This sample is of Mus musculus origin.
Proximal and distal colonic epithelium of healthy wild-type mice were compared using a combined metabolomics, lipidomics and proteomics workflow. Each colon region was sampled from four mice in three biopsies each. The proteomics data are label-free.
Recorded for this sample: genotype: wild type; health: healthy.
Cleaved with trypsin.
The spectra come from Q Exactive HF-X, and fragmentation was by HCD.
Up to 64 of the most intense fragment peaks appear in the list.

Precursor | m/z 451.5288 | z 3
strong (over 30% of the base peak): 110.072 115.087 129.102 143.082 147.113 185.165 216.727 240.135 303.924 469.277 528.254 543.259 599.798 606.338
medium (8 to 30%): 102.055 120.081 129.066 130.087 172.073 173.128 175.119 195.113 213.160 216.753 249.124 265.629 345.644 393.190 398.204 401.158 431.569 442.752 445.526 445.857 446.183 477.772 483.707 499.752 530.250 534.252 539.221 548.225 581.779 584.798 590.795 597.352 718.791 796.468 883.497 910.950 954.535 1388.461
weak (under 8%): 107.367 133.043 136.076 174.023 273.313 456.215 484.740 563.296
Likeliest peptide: EKEFEC(+57.02)HSMR
Confidence: secure, 99%
Modifications: carbamidomethylation on C6
Formula: C55H85N17O19S2
Theoretical neutral mass: 1351.5649 Da
Mass error: -0.2 ppm
Intensity explained: 23%
Bonds covered: 7 of 9
Organism: Mus musculus
Observed mass: 1351.565 Da
Labelled peaks: a1+ at 102.055, imm(H) at 110.072, imm(F) at 120.081, imm(C(cam)) at 133.043, y1+ at 175.119, b2-H2O+ at 240.135, y4++ at 265.629, y5++ at 345.644, y3+ at 393.190, y6-H2O++ at 401.158, precursor-H2O+++ at 445.526, precursor-NH3+++ at 445.857, y7++ at 483.707, y4+ at 530.250, b4+ at 534.252, y8-H2O++ at 539.221, y8++ at 548.225